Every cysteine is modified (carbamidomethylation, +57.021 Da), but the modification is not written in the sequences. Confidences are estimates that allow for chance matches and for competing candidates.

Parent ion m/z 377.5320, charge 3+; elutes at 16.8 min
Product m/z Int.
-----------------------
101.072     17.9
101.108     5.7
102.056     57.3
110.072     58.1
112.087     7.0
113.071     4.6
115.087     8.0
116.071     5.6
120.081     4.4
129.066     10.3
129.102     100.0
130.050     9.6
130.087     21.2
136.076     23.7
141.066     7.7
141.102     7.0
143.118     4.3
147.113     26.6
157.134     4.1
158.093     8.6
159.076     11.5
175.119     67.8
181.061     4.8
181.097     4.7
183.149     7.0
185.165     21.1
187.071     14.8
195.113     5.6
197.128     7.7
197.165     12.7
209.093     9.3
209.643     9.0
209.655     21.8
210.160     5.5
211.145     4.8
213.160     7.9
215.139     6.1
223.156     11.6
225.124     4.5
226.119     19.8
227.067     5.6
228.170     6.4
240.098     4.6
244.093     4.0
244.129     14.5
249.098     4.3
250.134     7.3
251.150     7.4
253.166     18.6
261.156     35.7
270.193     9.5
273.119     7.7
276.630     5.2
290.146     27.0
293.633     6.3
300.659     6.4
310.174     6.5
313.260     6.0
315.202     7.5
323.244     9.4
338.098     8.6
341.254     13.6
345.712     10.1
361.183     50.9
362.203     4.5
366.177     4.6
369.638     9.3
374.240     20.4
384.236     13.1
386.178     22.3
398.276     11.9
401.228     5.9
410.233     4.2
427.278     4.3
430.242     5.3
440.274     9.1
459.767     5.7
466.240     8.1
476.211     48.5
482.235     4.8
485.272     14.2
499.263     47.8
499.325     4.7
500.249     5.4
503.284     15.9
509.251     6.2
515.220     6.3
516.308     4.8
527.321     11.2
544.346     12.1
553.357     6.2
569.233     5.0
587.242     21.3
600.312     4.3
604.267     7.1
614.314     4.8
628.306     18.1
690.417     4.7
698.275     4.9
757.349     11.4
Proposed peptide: KVIGEQDADR, firm
Modified residues: none
Elemental formula: C46H79N15O18
Calculated monoisotopic mass: 1129.5728 Da
Mass error: +1.3 ppm
Share of listed intensity explained: 31%
Bond coverage: 8 of 9
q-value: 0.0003
Precursor neutral mass: 1129.574 Da
Peak identities:
| m/z | ion |
|---|---|
| 175.12 | y1 |
| 290.15 | y2 |
| 361.18 | y3 |
| 181.10 | y3^2 |
| 476.21 | y4 |
| 604.27 | y5 |
| 228.17 | b2 |
| 341.25 | b3 |
| 398.28 | b4 |
| 527.32 | b5 |
| 158.09 | y1-NH3 |
| 273.12 | y2-NH3 |
| 587.24 | y5-NH3 |
| 293.63 | y5-H2O^2 |
| 210.16 | b2-H2O |
| 211.15 | b2-NH3 |
| 323.24 | b3-H2O |
| 101.11 | a1 |
| 313.26 | a3 |
| 499.33 | a5 |
| 101.07 | Imm-Q |
| 102.06 | Imm-E |
| 112.09 | Imm-R-NH3 |

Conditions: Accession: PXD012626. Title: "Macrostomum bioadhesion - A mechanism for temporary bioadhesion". Derived from Macrostomum lignano. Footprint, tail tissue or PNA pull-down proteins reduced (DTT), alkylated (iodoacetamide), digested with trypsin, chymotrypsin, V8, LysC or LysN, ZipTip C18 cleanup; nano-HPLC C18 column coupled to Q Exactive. The sample: strain: DV1; material: tail tissue; extract: deglycosylated. Digestion: trypsin. Fragment spectra were generated by HCD and measured on Q Exactive.